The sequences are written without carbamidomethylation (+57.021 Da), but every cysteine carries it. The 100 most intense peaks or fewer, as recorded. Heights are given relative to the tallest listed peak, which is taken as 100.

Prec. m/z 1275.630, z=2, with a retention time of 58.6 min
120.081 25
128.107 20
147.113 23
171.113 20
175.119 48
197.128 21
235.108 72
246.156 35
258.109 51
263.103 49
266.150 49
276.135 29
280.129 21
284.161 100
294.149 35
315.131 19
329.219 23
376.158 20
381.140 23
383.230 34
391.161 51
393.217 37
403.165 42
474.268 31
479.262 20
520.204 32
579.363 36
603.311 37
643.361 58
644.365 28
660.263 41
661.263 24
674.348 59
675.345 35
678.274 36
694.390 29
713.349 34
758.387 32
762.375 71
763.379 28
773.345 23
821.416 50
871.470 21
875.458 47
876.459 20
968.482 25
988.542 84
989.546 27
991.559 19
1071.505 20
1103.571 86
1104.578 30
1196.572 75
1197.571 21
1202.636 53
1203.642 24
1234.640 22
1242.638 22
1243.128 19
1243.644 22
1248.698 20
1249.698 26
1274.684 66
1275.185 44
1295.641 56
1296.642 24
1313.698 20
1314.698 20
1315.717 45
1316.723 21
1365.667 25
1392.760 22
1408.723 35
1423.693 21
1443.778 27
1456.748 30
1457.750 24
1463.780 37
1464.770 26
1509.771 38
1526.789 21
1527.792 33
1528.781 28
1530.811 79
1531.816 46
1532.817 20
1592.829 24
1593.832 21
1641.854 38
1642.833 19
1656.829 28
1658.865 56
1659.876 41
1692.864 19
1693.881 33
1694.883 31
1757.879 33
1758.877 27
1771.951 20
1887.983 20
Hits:
1. (+42.01)-LQVSNEEAQTLVNNFFAEQQAK (prob. 80%)
2. none of these (prob. 20%)
Measured neutral mass: 2549.245 Da
Annotation:
| m/z | ion |
|---|---|
| 284.161 | b_2 |
| 1196.572 | y_10 |
| 674.348 | y_6 |
| 1295.641 | y_11 |
| 821.416 | y_7 |
| 266.150 | b_2-18 |
| 1509.771 | y_13 |
| 603.311 | y_5 |
| 1408.723 | y_12 |
| 713.349 | b_6 |
| 383.230 | b_3 |
| 474.268 | y_4 |
| 120.081 | immonium F |
| 968.482 | y_8 |
| 1296.642 | y_11 13C |
| 147.113 | y_1 |
| 1197.571 | y_10 13C |
| 128.107 | a_1 |

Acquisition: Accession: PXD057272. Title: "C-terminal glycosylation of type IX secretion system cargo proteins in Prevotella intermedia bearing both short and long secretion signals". Sample species: Prevotella intermedia ATCC 25611 = DSM 20706. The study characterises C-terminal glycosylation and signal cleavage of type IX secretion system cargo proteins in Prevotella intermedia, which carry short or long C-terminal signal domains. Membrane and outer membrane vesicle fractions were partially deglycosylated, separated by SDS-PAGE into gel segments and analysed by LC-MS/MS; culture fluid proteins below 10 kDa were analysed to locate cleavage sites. Experimental condition: strain: ATCC 25611; medium: brain-heart infusion and tryptic soy broth with hemin, vitamin K and cysteine; time: 24 h growth. Proteins were proteolysed with trypsin. Instrument of acquisition: Orbitrap Fusion Lumos.